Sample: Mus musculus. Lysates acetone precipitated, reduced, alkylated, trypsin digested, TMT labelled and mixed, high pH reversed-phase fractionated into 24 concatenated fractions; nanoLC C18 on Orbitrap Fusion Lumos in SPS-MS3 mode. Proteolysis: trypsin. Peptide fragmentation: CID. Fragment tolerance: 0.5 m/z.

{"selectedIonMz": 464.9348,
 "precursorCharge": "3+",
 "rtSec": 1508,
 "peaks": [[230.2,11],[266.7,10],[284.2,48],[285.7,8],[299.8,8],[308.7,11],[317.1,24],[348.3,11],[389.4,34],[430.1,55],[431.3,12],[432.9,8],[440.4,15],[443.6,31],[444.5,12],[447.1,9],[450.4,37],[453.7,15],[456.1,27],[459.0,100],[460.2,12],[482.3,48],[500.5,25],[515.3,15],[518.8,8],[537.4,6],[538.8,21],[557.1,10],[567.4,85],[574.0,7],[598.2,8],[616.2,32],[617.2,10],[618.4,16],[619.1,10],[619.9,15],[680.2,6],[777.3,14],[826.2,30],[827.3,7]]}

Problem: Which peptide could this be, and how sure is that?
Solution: (+229.16)-NGNTPLHIAAR - secure, 99%

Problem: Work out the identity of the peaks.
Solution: p-H2O+++ at 459.0; y5 at 567.4; y4 at 430.1; y5++ at 284.2; b7++ at 482.3; y7++ at 389.4; b4 at 616.2; b6 at 826.2; y3 at 317.1; b8++ at 538.8; b3 at 515.3; y7 at 777.3; y4 13C at 431.3; b4++ at 308.7; b5-H2O++ at 348.3; b4 13C at 617.2; b4-H2O at 598.2; b9++ at 574.0; b6 13C at 827.3; y6 at 680.2